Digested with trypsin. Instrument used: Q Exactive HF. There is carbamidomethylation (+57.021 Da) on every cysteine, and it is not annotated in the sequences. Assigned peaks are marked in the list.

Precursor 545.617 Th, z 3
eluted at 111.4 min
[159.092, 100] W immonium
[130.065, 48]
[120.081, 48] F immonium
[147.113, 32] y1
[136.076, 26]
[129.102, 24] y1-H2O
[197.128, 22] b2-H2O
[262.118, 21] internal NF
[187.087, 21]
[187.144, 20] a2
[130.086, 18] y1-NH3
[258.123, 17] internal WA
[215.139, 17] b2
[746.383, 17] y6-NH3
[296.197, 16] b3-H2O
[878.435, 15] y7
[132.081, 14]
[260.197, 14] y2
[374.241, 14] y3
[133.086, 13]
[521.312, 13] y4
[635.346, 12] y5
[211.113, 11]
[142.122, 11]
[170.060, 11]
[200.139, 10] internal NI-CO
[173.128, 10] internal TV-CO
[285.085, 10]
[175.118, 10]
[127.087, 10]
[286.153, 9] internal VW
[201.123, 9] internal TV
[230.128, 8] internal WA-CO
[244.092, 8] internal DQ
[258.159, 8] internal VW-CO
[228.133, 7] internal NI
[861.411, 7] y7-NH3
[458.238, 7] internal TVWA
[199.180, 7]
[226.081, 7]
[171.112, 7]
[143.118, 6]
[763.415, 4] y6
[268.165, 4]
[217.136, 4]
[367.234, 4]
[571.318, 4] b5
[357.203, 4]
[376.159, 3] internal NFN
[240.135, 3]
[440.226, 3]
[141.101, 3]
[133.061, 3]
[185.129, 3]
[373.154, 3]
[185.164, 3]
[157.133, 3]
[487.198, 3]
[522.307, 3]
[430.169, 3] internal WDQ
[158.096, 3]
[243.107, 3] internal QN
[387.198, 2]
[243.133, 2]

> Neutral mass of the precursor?
Computed: 1633.829 Da. Method: (m/z − 1.00728) × 3.

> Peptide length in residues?
The peptide has 13 residues.

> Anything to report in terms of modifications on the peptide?
No, there is none to report.

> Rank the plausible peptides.
#1 LTVWAWDQNFNIK (confidence 99%)

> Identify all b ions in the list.
b2 and b5.

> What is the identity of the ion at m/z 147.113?
What appears at m/z 147.113 is y1, namely the last residue (K), charge 1+.

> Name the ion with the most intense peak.
m/z 159.092 corresponds to W immonium, i.e. the immonium ion of tryptophan.

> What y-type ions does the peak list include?
y1, y2, y3, y4, y5, y6 and y7.